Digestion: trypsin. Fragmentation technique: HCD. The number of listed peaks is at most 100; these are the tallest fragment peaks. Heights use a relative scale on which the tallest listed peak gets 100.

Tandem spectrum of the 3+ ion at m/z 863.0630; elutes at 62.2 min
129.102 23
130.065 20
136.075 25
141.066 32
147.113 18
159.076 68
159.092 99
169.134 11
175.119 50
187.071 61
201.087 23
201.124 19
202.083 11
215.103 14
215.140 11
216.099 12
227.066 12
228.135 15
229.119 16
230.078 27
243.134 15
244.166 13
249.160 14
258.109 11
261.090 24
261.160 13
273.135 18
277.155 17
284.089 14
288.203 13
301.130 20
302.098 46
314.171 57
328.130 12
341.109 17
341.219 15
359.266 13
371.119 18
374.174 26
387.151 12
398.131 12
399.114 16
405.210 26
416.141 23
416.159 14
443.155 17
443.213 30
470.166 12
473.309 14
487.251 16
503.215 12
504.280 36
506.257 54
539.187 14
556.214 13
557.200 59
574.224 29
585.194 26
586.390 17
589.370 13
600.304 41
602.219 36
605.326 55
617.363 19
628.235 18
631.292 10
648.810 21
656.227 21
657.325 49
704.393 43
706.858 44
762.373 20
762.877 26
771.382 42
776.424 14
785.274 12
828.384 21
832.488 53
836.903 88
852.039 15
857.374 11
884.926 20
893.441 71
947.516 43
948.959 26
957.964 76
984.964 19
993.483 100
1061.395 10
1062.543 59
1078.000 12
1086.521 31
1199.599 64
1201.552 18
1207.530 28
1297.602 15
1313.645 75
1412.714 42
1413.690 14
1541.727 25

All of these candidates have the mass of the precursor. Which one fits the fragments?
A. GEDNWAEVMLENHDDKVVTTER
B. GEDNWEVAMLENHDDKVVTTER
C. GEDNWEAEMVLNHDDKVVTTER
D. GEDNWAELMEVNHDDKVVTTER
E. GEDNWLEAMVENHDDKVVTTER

Answer: D, GEDNWAELMEVNHDDKVVTTER.

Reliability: near certain, 99%
Peaks accounted for:
159.08,a2
159.09,imm(W)
175.12,y1
187.07,b2
201.09,internal AE
201.12,internal VT
202.08,internal DN-28
215.14,internal EL-28
229.12,internal EV
230.08,internal DN
243.13,internal EL
261.09,internal ME
273.14,internal NW-28
284.09,b3-18
301.13,internal NW
302.10,b3
314.17,internal AEL
374.17,internal ELM
398.13,b4-18
399.11,b4-17
405.21,y3
416.14,b4
416.16,internal DNW
503.22,internal ELME
506.26,y4
574.22,a5
585.19,b5-17
600.30,y10(2+)
602.22,b5
605.33,y5
648.81,y11-17(2+)
656.23,b6-17
657.33,y11(2+)
704.39,y6
706.86,y12(2+)
762.37,y13-18(2+)
762.88,y13-18(2+) M+1
771.38,y13(2+)
785.27,b7-17
828.38,y14-17(2+)
832.49,y7
836.90,y14(2+)
884.93,y15-17(2+)
893.44,y15(2+)
947.52,y8
948.96,y16-18(2+)
957.96,y16(2+)
984.96,y17-17(2+)
993.48,y17(2+)
1062.54,y9
1078.00,y18-17(2+)
1086.52,y18(2+)
1199.60,y10
1313.65,y11
1412.71,y12